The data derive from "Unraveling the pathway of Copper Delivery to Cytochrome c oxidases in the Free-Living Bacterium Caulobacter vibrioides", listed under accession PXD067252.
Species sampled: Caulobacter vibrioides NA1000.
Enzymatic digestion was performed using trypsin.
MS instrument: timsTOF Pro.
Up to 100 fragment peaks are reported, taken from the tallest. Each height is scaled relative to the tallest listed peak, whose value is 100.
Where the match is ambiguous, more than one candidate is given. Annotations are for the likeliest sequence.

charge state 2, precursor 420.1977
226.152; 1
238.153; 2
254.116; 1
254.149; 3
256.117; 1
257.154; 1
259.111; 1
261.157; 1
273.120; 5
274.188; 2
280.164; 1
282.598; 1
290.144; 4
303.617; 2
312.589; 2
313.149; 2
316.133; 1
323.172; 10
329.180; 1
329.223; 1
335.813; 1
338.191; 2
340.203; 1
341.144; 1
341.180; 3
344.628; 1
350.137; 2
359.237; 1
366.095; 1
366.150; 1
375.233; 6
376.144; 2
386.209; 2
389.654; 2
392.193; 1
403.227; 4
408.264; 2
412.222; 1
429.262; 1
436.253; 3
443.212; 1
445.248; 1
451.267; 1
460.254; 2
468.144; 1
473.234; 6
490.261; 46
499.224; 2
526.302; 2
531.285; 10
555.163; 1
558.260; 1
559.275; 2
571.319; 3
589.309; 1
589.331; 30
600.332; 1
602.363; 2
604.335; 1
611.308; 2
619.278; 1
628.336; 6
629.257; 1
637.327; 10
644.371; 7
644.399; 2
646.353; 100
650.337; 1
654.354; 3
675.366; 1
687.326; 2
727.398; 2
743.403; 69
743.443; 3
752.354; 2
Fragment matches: {"y4": 490.261, "y5": 637.327, "y4-NH3": 473.234, "y3": 375.233, "y6": 752.354, "b3": 350.137}
Possible peptides:
- SDFDSLR - strong, 95%
Modifications: none
Calculated mass: 838.3821 Da
Share of listed intensity explained: 18%
Backbone bonds with an ion: 4 of 6
Precursor neutral mass: 838.381 Da